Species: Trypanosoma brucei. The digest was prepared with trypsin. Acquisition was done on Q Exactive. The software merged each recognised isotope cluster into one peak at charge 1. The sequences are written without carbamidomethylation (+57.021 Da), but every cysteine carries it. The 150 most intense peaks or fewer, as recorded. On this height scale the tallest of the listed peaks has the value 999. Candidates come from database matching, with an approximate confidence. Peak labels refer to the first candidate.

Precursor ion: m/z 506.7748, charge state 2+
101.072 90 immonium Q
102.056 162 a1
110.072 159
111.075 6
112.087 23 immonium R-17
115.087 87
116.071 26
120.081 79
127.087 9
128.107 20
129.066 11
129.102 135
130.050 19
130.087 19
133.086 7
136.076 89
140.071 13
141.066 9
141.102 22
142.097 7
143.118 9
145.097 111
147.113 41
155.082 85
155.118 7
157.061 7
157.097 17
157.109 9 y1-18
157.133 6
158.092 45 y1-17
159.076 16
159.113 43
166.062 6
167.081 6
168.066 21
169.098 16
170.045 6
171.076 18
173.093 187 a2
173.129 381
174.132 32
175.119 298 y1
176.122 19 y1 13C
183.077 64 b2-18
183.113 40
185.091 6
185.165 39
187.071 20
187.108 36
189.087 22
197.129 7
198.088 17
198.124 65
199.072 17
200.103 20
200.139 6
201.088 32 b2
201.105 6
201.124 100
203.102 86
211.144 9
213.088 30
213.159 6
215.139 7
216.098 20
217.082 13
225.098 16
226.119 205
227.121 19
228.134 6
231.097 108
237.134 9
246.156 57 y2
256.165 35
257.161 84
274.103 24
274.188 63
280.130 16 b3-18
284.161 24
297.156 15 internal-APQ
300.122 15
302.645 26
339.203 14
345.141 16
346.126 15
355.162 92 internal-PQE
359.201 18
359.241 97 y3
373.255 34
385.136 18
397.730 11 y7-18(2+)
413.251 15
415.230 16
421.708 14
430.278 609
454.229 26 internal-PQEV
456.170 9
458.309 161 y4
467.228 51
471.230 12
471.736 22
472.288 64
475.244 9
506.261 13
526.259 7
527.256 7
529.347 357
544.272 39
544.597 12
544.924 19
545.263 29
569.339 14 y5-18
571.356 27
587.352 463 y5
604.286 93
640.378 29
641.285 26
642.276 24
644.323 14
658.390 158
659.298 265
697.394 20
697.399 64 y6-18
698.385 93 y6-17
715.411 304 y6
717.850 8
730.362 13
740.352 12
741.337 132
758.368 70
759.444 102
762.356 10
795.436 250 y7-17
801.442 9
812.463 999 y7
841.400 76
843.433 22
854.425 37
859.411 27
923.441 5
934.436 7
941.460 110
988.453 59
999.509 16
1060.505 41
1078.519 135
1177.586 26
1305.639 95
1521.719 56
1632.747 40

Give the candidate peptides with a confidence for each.
EAPQEVLAR
How sure: 99%

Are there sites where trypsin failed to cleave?
No, none.

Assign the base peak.
Assignment for m/z 812.463: y7, i.e. the last 7 residues (PQEVLAR), charge 1+.